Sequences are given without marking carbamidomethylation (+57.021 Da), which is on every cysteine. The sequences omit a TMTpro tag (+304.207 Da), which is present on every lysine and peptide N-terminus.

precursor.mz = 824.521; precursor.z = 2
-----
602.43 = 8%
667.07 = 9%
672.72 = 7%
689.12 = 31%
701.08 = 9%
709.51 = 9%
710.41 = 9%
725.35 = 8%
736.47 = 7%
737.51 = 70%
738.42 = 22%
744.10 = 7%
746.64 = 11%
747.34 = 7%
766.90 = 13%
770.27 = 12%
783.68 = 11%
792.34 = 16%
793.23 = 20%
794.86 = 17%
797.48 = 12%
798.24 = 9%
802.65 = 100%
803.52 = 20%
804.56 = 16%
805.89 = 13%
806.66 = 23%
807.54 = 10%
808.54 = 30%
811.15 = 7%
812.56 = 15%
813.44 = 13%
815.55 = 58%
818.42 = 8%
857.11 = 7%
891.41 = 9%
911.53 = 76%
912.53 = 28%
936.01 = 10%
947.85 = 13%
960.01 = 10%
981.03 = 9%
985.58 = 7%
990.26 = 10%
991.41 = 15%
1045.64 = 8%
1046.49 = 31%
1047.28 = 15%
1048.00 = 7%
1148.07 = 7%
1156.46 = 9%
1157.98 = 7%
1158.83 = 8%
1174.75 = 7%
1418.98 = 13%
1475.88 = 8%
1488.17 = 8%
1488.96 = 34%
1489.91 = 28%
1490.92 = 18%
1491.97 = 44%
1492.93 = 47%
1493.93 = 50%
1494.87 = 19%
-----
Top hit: KPLVQTTPR
Posterior probability: 0.95
Other possibilities: none found
PTMs: only the fixed ones; Elemental formula: C62[13C]14H132N16[15N]4O19; Share of listed intensity explained: 33%; Bond coverage: 5 of 8; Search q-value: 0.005; From protein: E3 ubiquitin ligase RNF121 (RNF121, Q9H920); Position in protein: 125-133; Taxon: Homo sapiens; Neutral mass: 1647.027 Da; Order not fixed by the main ion series: P2-L3, P8-R9
Fragment assignments: 602.43 -> y5 | 911.53 -> y8 | 737.51 -> b1 | 947.85 -> b3 | 1046.49 -> b4 | 1174.75 -> b5 | 689.12 -> b7++ | 797.48 -> y7-NH3 | 709.51 -> a1 | 806.66 -> a2 | 815.55 -> precursor-H2O++ | 738.42 -> b1 isotope | 912.53 -> y8 isotope

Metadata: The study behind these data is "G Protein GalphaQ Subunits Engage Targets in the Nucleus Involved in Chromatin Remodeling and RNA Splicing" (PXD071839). Species sampled: Homo sapiens. Recorded for this sample: strain: HEK293A; material: cells; extract: streptavidin pulldown of biotinylated proteins; multiplexed conditions: Galphaq(Q209L)-TurboID, Galphaq(wild type)-TurboID, TurboID-CaaX control. Digestion was done with trypsin. The instrument in this experiment was Orbitrap Fusion; ions were fragmented by CID. MS2 resolution: low (0.5 m/z tolerance).